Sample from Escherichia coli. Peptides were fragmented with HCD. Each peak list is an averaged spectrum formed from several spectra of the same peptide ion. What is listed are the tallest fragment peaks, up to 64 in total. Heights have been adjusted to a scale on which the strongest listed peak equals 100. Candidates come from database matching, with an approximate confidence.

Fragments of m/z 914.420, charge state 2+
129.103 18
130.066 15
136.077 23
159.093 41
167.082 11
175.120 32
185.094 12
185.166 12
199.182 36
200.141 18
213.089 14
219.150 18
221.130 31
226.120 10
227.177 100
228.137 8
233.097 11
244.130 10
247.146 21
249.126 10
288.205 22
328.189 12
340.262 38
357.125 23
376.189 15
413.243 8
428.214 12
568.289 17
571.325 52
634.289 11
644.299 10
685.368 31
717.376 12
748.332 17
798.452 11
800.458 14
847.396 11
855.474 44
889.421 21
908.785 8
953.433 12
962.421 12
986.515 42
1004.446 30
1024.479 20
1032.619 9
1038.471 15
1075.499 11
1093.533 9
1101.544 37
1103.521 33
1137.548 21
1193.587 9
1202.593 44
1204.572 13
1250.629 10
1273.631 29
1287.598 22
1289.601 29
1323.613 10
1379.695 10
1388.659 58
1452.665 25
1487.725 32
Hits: {"VFEYWVDGDWVAADR": "99%"}
Modifications: none; Calculated mass: 1826.8264 Da; Bond coverage: 8 of 14; Residues the ladder does not order: V1-F2, G8-D9, W10-D14
Matched peaks: immonium Y 136.077; immonium W 159.093; y1 175.120; a2 219.150; b2 247.146; b3 376.189; y6 717.376; y8 889.421; y9 1004.446; y10 1103.521; y11 1289.601; y12 1452.665